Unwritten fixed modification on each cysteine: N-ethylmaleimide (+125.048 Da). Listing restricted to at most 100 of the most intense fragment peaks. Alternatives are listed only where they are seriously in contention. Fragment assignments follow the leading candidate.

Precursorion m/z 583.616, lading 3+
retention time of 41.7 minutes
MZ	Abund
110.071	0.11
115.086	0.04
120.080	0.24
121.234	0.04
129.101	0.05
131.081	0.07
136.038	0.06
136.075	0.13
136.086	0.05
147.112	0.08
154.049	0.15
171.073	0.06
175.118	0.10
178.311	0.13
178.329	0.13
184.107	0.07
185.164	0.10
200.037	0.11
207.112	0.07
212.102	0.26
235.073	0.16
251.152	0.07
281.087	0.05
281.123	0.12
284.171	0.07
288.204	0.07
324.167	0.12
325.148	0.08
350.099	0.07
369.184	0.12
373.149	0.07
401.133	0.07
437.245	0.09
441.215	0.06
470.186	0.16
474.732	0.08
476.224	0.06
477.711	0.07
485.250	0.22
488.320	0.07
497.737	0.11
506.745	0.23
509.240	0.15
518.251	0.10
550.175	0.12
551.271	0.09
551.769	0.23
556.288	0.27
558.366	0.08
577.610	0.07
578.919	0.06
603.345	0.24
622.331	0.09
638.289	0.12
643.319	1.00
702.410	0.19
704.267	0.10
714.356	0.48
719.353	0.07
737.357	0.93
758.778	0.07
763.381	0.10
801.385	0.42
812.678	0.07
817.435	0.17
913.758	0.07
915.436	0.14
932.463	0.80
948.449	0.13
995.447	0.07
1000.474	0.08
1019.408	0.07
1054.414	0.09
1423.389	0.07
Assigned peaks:
* 643.319 = y5
* 737.357 = b7
* 714.356 = y6
* 801.385 = y7
* 556.288 = y4
* 212.102 = int. PN
* 120.080 = Imm-F
* 506.745 = y9²⁺
* 485.250 = y3
* 509.240 = b10-H2O²⁺
* 915.436 = y8
* 136.075 = Imm-Y
* 948.449 = b9
* 324.167 = b3
* 369.184 = b7²⁺
* 110.071 = Imm-H
* 497.737 = y9-H2O²⁺
* 175.118 = y1
* 518.251 = b10²⁺
* 437.245 = b4
* 622.331 = b6
* 474.732 = b9²⁺
* 995.447 = y9-NH3
* 251.152 = int. HL
* 577.610 = precursor-H2O³⁺
* 719.353 = b7-H2O
* 184.107 = int. PN-CO
Matches:
1. VSHLNADPNSASAFYR (prob. 0.99)
Chemical formula: C76H113N23O25; Calculated monoisotopic mass: 1747.8278 Da; Matched intensity: 53%; Bonds covered: 11 of 15; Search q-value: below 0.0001; Observed mass: 1747.826 Da; Cleavage: one end was not made by the enzyme; Residues whose order the peaks leave open: V1-H3, N5-A6, F14-Y15

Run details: The study covers Yarrowia lipolytica and Rhodotorula toruloides. The sample: strain: IFO0880; material: cells; method: label-free data-dependent acquisition, Orbitrap Fusion Lumos. Enzymatic digestion was performed using trypsin. Fragmentation = HCD.